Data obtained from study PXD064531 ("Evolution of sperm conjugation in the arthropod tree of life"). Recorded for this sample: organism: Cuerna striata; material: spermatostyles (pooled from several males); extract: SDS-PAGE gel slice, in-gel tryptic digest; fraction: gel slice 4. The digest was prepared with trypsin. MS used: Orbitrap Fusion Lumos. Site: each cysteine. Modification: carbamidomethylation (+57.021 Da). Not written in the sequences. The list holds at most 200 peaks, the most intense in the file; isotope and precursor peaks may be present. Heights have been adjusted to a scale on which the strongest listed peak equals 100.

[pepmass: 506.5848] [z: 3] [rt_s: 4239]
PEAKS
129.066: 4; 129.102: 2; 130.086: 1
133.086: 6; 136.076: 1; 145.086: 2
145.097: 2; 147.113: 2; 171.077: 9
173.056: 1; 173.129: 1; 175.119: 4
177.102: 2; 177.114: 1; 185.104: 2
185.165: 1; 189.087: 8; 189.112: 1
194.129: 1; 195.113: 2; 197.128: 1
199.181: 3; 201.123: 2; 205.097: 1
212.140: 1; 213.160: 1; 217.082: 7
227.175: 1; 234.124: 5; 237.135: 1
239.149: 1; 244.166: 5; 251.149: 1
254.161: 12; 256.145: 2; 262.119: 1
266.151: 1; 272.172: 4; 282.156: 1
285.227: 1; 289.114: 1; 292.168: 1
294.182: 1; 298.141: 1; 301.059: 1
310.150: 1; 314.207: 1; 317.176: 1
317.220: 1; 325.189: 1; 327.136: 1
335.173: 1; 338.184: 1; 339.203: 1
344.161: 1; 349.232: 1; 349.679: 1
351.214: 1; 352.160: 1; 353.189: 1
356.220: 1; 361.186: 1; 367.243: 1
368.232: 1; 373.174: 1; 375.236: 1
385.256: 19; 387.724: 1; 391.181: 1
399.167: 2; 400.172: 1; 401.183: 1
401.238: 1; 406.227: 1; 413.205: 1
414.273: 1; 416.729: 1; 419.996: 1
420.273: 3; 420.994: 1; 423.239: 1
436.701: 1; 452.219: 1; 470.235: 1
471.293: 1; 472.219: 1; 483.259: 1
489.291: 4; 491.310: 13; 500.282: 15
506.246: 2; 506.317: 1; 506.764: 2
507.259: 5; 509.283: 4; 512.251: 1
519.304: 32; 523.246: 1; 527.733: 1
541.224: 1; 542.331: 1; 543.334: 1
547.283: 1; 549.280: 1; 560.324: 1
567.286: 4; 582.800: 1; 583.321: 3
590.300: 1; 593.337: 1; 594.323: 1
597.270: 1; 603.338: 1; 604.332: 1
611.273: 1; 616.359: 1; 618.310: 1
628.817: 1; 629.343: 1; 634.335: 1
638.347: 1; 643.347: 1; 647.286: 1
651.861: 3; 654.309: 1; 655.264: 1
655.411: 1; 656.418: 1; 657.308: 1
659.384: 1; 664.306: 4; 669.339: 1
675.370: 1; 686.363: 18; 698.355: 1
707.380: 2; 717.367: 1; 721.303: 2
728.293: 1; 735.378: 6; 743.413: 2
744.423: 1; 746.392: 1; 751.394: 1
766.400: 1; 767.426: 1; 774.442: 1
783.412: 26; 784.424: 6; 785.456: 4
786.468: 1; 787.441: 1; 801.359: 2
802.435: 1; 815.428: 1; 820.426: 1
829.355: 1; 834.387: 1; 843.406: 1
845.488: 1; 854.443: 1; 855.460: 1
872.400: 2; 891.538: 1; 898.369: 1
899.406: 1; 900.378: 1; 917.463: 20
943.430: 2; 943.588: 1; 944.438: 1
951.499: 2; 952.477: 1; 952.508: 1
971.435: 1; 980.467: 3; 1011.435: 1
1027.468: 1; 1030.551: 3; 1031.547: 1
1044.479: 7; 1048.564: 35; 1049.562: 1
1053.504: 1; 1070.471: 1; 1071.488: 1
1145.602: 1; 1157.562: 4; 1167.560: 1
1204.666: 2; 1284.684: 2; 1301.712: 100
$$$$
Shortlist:
  NFVLTAAHCIEDK | probable, 90%
Matched intensity: 6% | Cleavages seen: 8 of 12 | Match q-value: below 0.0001 | Protein match: Peptidase S1 domain-containing protein (g.23598, A0A1B6G9F8) | Protein positions: 92-104
Labelled peaks: 1044.479 = y9 | 234.124 = a2 | 1157.562 = y10 | 147.113 = y1 | 801.359 = y6 | 129.102 = y1-H2O | 943.430 = y8 | 872.400 = y7 | 262.119 = b2 | 401.183 = y6++ | 130.086 = y1-NH3 | 472.219 = y8++ | 436.701 = y7++ | 361.186 = b3 | 373.174 = y3-H2O | 391.181 = y3 | 344.161 = b3-NH3 | 944.438 = y8 13C